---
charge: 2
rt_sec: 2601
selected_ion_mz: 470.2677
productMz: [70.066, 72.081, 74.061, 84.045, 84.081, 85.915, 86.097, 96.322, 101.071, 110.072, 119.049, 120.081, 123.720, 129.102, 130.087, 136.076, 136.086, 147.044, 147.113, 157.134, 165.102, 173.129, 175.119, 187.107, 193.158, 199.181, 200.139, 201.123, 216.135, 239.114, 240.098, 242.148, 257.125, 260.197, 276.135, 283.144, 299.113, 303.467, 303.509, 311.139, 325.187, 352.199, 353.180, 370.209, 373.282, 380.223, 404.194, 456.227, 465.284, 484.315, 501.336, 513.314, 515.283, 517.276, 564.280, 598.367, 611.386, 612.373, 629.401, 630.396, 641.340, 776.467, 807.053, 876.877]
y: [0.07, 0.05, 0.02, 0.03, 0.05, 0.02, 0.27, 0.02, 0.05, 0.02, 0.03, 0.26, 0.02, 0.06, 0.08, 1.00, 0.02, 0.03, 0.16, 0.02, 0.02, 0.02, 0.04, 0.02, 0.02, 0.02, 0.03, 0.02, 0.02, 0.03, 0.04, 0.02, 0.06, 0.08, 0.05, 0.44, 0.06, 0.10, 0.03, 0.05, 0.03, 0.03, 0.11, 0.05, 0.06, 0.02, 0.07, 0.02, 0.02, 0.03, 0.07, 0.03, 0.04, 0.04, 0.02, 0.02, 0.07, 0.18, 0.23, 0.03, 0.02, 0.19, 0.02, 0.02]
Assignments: 147.113 = y1 +K | 260.197 = y2 +L | 373.282 = y3 +L | 501.336 = y4 +Q | 629.401 = y5 +Q | 776.467 = y6 +F | 311.139 = b2 +YF | 129.102 = y1-H2O | 130.087 = y1-NH3 | 484.315 = y4-NH3 | 612.373 = y5-NH3 | 380.223 = y6-NH3++ | 283.144 = a2 | 242.148 = QL internal | 257.125 = QQ internal | 276.135 = FQ internal | 370.209 = QQL internal | 404.194 = FQQ internal | 517.276 = FQQL internal | 84.045 = Imm-Q-NH3 | 84.081 = Imm-K-NH3 | 86.097 = Imm-L/I | 101.071 = Imm-Q | 120.081 = Imm-F | 136.076 = Imm-Y
Peptide: YFQQLLK (confidence 99%)
Mods: none
Elemental formula: C46H70N10O11
Precursor error: -1.8 ppm
Share of listed intensity explained: 74%
Cleavages seen: 6 of 6
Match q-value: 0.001
From protein: LD13611p (anon-EST:Posey113, Q9W4R9)
Species: Drosophila melanogaster
Precursor neutral mass: 938.521 Da
Order taken from the database: none

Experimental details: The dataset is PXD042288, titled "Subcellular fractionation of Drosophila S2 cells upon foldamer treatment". The origin of the sample is Drosophila melanogaster. Recorded for this sample: material: cultured cells; medium: Schneider's Drosophila medium; time: 48 h. The protease here was trypsin. The fragmentation method was HCD, and the measurements were made on Q Exactive HF.